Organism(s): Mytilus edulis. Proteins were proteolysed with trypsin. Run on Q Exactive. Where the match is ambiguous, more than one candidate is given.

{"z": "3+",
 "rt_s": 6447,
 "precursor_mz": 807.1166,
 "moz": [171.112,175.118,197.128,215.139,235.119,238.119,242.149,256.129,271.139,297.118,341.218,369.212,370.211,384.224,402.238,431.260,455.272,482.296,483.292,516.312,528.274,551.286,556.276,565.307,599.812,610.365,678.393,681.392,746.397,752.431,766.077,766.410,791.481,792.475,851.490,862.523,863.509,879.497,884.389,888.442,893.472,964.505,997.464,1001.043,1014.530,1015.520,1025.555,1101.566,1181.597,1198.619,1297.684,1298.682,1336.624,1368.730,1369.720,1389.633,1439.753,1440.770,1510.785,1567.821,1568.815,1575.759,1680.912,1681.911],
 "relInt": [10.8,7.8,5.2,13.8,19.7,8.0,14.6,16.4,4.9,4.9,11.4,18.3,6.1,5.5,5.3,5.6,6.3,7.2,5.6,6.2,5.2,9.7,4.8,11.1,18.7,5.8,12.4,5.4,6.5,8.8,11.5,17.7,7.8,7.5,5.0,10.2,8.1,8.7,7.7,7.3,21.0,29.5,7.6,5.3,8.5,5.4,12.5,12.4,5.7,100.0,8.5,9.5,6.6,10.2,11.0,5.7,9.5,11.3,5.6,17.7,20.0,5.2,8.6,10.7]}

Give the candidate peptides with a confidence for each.
EIKPSAIIGAAAVPHAFTEEIVR [confident]

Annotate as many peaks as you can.
175.118 -> y1+; 516.312 -> y4+; 746.397 -> y6+; 893.472 -> y7+; 964.505 -> y8+; 1101.566 -> y9+; 551.286 -> y9++; 1198.619 -> y10+; 599.812 -> y10++; 1297.684 -> y11+; 1368.730 -> y12+; 1439.753 -> y13+; 1510.785 -> y14+; 1567.821 -> y15+; 1680.912 -> y16+; 455.272 -> b9++; 1181.597 -> y10-NH3+; 215.139 -> a2+; 171.112 -> internal IG; 197.128 -> internal VP; 235.119 -> internal PH; 238.119 -> internal PSA-H2O; 242.149 -> internal IGA; 256.129 -> internal PSA; 271.139 -> internal GAAA; 369.212 -> internal PSAI; 384.224 -> internal KPSA; 482.296 -> internal PSAII; 1298.682 -> y11+ isotope; 1568.815 -> y15+ isotope; 1681.911 -> y16+ isotope

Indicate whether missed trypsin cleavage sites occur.
None were missed.